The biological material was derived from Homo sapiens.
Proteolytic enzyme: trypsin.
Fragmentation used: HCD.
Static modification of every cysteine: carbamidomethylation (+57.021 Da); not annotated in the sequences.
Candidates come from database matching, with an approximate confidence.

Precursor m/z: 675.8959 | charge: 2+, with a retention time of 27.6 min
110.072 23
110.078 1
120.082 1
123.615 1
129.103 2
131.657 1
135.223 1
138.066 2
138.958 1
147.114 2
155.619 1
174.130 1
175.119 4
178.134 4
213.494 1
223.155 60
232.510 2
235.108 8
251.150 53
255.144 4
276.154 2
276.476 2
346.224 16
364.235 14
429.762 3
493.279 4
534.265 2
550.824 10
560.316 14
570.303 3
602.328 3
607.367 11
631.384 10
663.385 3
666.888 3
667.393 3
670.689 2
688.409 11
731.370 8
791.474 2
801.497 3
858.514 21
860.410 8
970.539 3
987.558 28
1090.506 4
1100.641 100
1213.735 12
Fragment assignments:
ion	m/z
Imm-H	110.072
y1	175.119
a2	223.155
b2	251.150
b3-H2O	346.224
b3	364.235
y8²⁺	429.762
b4	493.279
y10²⁺	550.824
y5	560.316
y11²⁺	607.367
b6	663.385
precursor-H2O²⁺	666.888
precursor-H2O²⁺ iso1	667.393
y6	688.409
b7	791.474
y7	801.497
y8	858.514
y9-NH3	970.539
y9	987.558
y10	1100.641
y11	1213.735
Best candidate: HIIEGLKGSLQR
Est. probability: 99%
Alternatives: none in contention
Modifications: none | Elemental formula: C59H103N19O17 | Error: -0.5 ppm | Backbone bonds with an ion: 8 of 11 | Protein match: Voltage-gated potassium channel subunit beta-1 (KCNAB1, Q14722) | Protein positions: 187-198